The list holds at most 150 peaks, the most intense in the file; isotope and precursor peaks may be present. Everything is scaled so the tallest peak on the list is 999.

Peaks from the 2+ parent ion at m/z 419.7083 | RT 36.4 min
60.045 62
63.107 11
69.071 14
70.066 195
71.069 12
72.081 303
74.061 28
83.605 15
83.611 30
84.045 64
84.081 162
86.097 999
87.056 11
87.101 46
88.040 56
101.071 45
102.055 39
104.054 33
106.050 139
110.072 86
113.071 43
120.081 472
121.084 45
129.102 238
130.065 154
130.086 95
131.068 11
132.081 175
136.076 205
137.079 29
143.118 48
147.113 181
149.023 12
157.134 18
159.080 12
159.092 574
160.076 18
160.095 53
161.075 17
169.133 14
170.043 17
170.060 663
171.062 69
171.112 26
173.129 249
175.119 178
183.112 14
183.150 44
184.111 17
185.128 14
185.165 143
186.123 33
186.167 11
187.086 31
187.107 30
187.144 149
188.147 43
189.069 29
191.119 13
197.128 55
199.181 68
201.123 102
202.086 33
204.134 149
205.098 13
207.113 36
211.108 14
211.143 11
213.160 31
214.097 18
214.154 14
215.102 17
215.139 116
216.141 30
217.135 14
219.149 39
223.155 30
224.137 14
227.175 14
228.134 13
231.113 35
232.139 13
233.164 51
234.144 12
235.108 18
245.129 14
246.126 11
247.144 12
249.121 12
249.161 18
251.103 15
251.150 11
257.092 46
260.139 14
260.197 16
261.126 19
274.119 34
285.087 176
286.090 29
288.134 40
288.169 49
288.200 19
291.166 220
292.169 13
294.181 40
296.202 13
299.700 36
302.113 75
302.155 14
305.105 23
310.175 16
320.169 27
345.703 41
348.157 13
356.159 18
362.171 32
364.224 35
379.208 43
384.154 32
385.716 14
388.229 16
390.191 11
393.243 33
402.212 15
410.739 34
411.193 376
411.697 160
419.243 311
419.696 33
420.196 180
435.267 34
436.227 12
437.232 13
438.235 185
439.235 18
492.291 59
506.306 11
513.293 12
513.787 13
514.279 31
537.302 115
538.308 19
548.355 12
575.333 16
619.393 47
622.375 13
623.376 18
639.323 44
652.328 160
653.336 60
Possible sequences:
#1 WDVFSGK [almost certain, 99%]
Theoretical neutral mass: 837.4021 Da
Precursor mass error: -0.1 ppm
Matched intensity: 36%
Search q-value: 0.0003
Protein match: Angiotensin-converting enzyme (PSYICH_LOCUS11941, A0A9P0GKD8)
Residues: 455-461
Protein's organism: Psylliodes chrysocephalus
Interpreted peaks: 147.113: y(1) | 204.134: y(2) | 291.166: y(3) | 438.235: y(4) | 537.302: y(5) | 652.328: y(6) | 302.113: b(2) | 129.102: y(1)-H2O | 130.086: y(1)-NH3 | 186.123: y(2)-H2O | 187.107: y(2)-NH3 | 211.108: y(4)-NH3++ | 274.119: a(2) | 411.193: precursor-NH3++ | 362.171: internal DVF | 60.045: imm. S | 72.081: imm. V | 84.081: imm. K-NH3 | 88.040: imm. D | 120.081: imm. F | 159.092: imm. W | 121.084: imm. F isotope | 160.095: imm. W isotope | 292.169: y(3) isotope | 411.697: precursor-NH3++ isotope | 439.235: y(4) isotope | 538.308: y(5) isotope | 653.336: y(6) isotope

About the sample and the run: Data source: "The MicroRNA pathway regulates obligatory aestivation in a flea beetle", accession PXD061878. Organism(s): Psylliodes chrysocephalus. Sample conditions: material: whole body, adult females (pool of 4). Cleaved with trypsin. Fragmentation: HCD; instrument: Q Exactive.